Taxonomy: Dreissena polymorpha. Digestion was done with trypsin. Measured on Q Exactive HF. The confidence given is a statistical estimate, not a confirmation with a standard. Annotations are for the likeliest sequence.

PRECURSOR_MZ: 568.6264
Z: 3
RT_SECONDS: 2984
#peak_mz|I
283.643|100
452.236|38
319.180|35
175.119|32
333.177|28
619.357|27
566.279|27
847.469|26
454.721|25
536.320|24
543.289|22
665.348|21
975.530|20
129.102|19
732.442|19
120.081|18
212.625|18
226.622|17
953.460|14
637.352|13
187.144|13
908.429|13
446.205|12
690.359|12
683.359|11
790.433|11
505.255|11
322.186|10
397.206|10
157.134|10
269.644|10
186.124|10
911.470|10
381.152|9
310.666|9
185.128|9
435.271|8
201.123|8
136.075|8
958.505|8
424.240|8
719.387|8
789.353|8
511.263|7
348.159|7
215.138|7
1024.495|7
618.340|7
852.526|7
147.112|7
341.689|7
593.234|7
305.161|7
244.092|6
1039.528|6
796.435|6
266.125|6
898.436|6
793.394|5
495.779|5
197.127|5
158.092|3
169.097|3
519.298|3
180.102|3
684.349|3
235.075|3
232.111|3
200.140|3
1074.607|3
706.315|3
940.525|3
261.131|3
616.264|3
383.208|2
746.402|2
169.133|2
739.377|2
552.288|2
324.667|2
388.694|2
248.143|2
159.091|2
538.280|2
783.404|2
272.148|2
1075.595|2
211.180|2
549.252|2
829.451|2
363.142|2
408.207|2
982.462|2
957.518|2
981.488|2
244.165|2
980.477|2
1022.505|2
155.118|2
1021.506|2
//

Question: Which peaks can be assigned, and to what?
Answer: b5²⁺ (283.643) | b4 (452.236) | y1 (175.119) | b6²⁺ (333.177) | y5-CH4SO (619.357) | b5 (566.279) | y7-CH4SO (847.469) | b8²⁺ (454.721) | y4 (536.320) | b6 (665.348) | y8-CH4SO (975.530) | y6-CH4SO (732.442) | Imm-F (120.081) | b4²⁺ (226.622) | a6 (637.352) | TL-CO internal (187.144) | b8 (908.429) | b8-NH3²⁺ (446.205) | y5 (683.359) | y2 (322.186) | b7²⁺ (397.206) | y7 (911.470) | y3 (435.271) | a4 (424.240) | b9²⁺ (511.263) | TL internal (215.138) | y2-NH3 (305.161) | QD internal (244.092) | y8 (1039.528) | y6 (796.435) | TL-H2O internal (197.127) | b3²⁺ (158.092) | y4-NH3 (519.298) | b6-NH3²⁺ (324.667) | b7-NH3²⁺ (388.694) | a5 (538.280) | b5-NH3 (549.252) | y8-NH3 (1022.505)

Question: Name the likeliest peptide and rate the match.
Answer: GRTHNVQDLM(ox)TLFR (firm)

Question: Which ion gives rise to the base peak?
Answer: At m/z 283.643: b5²⁺, corresponding to the first 5 residues (GRTHN), charge 2+.

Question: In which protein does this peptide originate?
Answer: Peroxidasin (DPMN_039541, A0A9D4CW58), residues 194 to 207; number of other genes with the same peptide: 1.

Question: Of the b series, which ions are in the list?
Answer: b3, b4, b5, b6, b7, b8 and b9.